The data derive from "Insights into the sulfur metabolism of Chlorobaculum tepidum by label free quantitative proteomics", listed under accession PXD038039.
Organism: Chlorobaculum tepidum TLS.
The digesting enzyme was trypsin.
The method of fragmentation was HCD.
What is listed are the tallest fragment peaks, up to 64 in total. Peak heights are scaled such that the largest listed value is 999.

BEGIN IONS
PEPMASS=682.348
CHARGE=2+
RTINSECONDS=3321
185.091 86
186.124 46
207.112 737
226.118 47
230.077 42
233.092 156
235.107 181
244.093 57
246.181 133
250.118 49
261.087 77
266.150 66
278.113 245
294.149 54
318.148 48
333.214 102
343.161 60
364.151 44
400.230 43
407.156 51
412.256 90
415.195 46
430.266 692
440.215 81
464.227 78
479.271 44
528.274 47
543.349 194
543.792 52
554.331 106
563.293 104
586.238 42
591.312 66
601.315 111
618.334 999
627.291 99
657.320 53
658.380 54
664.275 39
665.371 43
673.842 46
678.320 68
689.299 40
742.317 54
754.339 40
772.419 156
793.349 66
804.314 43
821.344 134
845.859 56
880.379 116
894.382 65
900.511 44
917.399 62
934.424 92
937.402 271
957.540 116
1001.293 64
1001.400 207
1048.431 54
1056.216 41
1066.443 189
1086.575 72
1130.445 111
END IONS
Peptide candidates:
1. YNEGKNDIPSVK (0.99)
Formula: C59H94N16O21; Monoisotopic mass: 1362.6779 Da; Explained intensity: 36%; From protein: Penicillin-binding protein 2 (mrdA, Q8KEW6); Species: Chlorobaculum tepidum; Precursor neutral mass: 1362.681 Da; Order not shown by the fragments: Y1-N2, V11-K12
Fragment annotation: y2+ 246.181, y3+ 333.214, y4+ 430.266, y5+ 543.349, y6+ 658.380, y7+ 772.419, y8+ 900.511, y9+ 957.540, y9++ 479.271, y10+ 1086.575, y10++ 543.792, b2+ 278.113, b3+ 407.156, b7+ 821.344, b8+ 934.424, y4-H2O+ 412.256, b2-NH3+ 261.087, b7-NH3+ 804.314, b8-NH3+ 917.399, a2+ 250.118, a7+ 793.349, internal NDI 343.161, internal GKND 415.195, internal NDIP 440.215
Further peaks fit a co-eluting peptide: SFEGSDDYAAM[Oxidation]R (2+), giving b2+ 235.107, b3+ 364.151, y4+ 464.227, y5+ 627.291, y6+ 742.317, y9+ 1001.400, y10+ 1130.445